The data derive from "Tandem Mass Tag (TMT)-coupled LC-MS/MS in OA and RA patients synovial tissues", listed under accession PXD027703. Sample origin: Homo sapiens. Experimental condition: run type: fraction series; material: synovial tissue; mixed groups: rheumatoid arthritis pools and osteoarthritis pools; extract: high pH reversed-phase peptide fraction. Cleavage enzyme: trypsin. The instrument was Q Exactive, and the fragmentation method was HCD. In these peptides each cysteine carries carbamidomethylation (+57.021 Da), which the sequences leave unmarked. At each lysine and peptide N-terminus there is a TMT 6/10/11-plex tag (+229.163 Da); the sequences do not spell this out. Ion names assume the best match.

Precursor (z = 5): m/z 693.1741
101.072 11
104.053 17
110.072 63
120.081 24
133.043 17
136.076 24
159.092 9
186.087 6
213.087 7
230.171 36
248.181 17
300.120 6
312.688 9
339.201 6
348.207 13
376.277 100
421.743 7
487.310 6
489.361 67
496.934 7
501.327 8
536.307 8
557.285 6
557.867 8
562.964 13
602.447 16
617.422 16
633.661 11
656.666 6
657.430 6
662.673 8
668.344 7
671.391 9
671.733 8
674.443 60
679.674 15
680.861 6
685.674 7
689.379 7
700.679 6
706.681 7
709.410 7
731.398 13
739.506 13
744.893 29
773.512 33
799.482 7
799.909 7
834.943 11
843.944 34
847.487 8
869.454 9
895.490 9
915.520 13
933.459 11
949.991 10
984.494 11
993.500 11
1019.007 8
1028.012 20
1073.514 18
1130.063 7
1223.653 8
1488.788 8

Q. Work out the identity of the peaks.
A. y_1 = 376.277 | y_2 = 489.361 | imm(H) = 110.072 | y_4 = 674.443 | tag ion = 230.171 | b_13^2+ = 843.944 | y_5 = 773.512 | b_11^2+ = 744.893 | b_17^2+ = 1073.514 | imm(M) = 104.053 | imm(C(cam)) = 133.043 | y_3 = 617.422 | b_13^3+ = 562.964 | b_4^2+ = 348.207 | b_15^3+ = 633.661 | b_16^2+ = 993.500 | b_13-H2O^2+ = 834.943 | imm(Q) = 101.072 | b_16-H2O^2+ = 984.494 | b_15^2+ = 949.991 | b_11 = 1488.788 | b_16^3+ = 662.673 | b_9 = 1223.653 | b_11^3+ = 496.934 | int(PD) = 213.087 | b_18^2+ = 1130.063 | int(GQ) = 186.087 | b_10^2+ = 680.861 | b_4-H2O^2+ = 339.201 | int(PDS) = 300.120

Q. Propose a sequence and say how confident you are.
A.
1) IQHSITAQDHQPTPDSCIISMVVGQLK (firm, 99%)
Probably co-isolated: CILDLAHQWGEFK/3 at m/z 692.38, with y_4 = 709.410 | b_4 = 731.398 | y_5 = 895.490 | b_6 = 915.520